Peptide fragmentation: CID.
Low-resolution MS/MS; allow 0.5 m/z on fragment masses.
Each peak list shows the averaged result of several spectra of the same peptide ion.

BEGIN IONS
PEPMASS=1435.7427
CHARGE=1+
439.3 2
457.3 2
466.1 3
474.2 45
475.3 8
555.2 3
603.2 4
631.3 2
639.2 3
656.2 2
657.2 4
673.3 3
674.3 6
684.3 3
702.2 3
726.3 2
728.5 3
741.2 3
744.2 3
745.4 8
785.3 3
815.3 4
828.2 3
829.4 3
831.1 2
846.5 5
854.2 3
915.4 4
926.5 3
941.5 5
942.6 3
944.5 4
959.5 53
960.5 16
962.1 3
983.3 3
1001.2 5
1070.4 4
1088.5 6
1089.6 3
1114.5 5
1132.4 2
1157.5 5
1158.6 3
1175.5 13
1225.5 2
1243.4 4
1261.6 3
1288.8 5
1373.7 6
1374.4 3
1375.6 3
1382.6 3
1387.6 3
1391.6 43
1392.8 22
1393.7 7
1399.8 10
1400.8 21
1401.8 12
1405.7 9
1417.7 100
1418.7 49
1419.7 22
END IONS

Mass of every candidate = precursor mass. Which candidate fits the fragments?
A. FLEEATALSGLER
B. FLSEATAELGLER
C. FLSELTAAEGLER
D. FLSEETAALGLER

C.

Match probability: 99%
Interpreted peaks:
  474.2 y4
  959.5 y9
  1175.5 y11 +SE
  673.3 b6-H2O
  1417.7 precursor-H2O
  475.3 y4 iso1
  960.5 y9 iso1